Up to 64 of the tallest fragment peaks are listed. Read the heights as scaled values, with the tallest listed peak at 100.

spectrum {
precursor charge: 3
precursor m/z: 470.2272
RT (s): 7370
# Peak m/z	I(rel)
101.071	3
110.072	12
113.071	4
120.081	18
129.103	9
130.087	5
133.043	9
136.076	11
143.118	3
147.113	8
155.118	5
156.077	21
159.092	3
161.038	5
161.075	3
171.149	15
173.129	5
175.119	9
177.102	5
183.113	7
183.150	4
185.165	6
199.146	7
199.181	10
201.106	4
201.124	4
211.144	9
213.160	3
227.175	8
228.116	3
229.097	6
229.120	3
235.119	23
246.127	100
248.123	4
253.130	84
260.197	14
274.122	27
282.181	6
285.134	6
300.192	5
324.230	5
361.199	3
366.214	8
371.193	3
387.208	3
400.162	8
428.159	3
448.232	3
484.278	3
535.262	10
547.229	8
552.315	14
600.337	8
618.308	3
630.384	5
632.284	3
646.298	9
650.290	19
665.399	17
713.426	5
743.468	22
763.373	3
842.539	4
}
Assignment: FHDFVIDSSWR [99%]
PTMs: none; Elemental formula: C66H89N17O18; Calculated monoisotopic mass: 1407.6571 Da; Intensity explained: 22%; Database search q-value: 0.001; Protein match: DNA-dependent protein kinase catalytic subunit (PRKDC, Q8QGX4); Residues: 2586-2596; Organism: Gallus gallus; Residues whose order the peaks leave open: F1-H2
Explained peaks: imm. H = 110.072; imm. F = 120.081; imm. W = 159.092; y1 = 175.119; b4²⁺ = 274.122; b2 = 285.134; y2 = 361.199; b6-H2O²⁺ = 371.193; b3 = 400.162; y3 = 448.232; y4 = 535.262; b4 = 547.229; a5 = 618.308; y5-H2O = 632.284; b5 = 646.298; y5 = 650.290; y6 = 763.373

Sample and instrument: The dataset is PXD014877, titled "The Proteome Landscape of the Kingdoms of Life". Conditions of this sample: organism: Gallus gallus; fraction: high-pH fraction 7. Proteolytic enzyme: trypsin. The peptide ions were fragmented by HCD; the mass spectrometer was Q Exactive.